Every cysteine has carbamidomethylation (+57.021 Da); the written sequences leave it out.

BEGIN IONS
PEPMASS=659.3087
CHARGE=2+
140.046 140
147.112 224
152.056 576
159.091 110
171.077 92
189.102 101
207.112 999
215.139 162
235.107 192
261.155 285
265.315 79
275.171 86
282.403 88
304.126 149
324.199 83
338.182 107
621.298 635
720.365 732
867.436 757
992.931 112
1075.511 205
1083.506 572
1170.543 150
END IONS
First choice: FSSEFVSSWNK
Match probability: 99%
Mods: none | Mass error: -0.7 ppm | Bond coverage: 7 of 10 | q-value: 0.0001 | Protein's organism: Caenorhabditis elegans | Neutral mass: 1316.603 Da | Residues the ladder does not order: S3-E4, S7-W9
Matched peaks: 207.112 a2, 867.436 y7, 720.365 y6, 621.298 y5, 1083.506 y9, 261.155 y2, 147.112 y1, 235.107 b2, 1170.543 y10, 304.126 b3-H2O, 159.091 imm W

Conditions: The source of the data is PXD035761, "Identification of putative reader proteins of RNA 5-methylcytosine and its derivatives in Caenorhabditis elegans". Origin (species): Caenorhabditis elegans. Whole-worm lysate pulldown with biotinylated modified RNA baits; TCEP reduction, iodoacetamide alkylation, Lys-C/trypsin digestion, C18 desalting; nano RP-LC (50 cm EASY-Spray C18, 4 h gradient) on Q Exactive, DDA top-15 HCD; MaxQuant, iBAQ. Sample details: material: whole worm lysate, RNA bait pulldown; time: gravid adult; medium: NGM plates with E. coli HB101. Proteolytic enzyme: trypsin. For these measurements the instrument was Q Exactive. The peak lists were processed by MaxQuant, which moves fragments of known charge to their 1+ m/z.